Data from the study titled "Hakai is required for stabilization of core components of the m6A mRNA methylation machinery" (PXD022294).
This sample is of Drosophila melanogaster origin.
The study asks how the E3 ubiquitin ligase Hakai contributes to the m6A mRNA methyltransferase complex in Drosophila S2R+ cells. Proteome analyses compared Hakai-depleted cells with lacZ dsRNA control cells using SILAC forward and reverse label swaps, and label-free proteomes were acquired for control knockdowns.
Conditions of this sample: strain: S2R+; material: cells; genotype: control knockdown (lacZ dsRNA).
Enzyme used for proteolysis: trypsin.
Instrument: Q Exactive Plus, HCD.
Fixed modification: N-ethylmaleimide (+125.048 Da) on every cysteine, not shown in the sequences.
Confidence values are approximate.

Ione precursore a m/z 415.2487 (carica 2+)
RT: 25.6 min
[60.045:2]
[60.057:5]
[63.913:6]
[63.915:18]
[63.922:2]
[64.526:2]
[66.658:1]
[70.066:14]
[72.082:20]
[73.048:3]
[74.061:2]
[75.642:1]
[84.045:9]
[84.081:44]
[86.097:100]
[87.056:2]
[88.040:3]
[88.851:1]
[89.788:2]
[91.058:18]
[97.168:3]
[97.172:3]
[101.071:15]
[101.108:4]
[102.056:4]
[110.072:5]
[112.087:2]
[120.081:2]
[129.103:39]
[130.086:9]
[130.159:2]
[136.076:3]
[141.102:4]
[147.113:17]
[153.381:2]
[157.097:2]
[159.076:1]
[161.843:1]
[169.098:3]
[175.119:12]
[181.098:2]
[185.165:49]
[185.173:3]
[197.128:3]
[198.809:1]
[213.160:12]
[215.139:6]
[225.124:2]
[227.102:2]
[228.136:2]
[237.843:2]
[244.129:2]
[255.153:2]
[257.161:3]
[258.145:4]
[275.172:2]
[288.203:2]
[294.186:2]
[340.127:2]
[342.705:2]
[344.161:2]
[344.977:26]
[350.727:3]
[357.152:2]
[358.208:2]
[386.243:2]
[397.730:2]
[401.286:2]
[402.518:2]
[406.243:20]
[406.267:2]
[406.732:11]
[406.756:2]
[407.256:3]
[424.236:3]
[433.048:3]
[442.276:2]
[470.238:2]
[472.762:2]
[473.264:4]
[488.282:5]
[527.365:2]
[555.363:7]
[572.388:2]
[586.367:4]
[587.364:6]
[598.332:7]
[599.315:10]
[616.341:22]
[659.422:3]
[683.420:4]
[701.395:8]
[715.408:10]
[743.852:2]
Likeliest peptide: KDNAILR (prob. 75%)
Precursor neutral mass: 828.483 Da
Peaks accounted for: imm(K-NH3) 84.081, imm(L/I) 86.097, imm(N) 87.056, imm(D) 88.040, a1 101.108, imm(R-NH3) 112.087, y1 175.119, b2-NH3 227.102, b2 244.129, y2 288.203, y3 401.286, precursor-H2O^2 406.243, precursor-NH3^2 406.732, y5 586.367, y6 701.395